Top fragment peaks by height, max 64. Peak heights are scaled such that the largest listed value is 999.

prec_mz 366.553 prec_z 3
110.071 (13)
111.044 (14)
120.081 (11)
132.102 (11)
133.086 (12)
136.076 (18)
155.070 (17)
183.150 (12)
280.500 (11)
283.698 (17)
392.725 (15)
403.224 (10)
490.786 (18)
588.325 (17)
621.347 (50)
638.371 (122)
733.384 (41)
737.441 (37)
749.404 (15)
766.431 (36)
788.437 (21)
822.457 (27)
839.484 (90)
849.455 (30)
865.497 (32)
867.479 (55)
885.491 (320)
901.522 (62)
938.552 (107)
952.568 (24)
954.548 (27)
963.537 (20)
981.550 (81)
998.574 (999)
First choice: VPLRRDQTI
Posterior probability: 99%
Alternatives: none
Elemental formula: C47H84N16O14 | Theoretical neutral mass: 1096.6353 Da | Matched intensity: 59% | Bonds covered: 6 of 8 | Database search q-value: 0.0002 | From protein: Complement C1q subcomponent subunit B (C1QB, P02746) | Position in protein: 132-140 | Taxon: Homo sapiens | Observed mass: 1096.637 Da | Residues whose order the peaks leave open: R4-D6
Interpreted peaks: 132.102: y1+ +I, 788.437: y6+, 901.522: y7+ +L, 998.574: y8+ +P, 737.441: b6+, 865.497: b7+ +Q, 981.550: y8-NH3+, 490.786: y8-H2O++, 638.371: internal PLRRD, 766.431: internal PLRRDQ

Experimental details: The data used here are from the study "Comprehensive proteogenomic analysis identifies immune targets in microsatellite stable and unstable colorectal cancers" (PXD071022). Sample from Homo sapiens. Conditions of this sample: material: primary tumor tissue (colon); clinical group: colorectal signet ring cell carcinoma; extract: HLA class I peptides (W6/32 immunoprecipitation). A protease was not used on the sample before the peptides were measured. Mass spectrometer: Orbitrap Ascend.